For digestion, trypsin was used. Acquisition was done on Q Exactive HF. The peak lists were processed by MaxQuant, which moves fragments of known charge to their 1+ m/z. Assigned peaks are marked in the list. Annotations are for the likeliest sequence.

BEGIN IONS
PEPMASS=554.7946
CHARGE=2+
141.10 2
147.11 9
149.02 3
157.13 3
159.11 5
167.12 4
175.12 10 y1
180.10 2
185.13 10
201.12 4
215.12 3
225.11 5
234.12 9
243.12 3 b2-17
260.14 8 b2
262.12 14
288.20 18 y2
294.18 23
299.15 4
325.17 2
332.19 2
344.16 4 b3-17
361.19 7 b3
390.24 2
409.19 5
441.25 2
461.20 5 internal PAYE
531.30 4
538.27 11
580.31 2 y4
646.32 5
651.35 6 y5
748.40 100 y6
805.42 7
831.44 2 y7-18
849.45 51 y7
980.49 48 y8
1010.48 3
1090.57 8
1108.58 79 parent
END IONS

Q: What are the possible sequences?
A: KMTPAYEIR 99%

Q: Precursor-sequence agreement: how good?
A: The theoretical value, m/z 554.7946, yields a relative error of 0.0 ppm.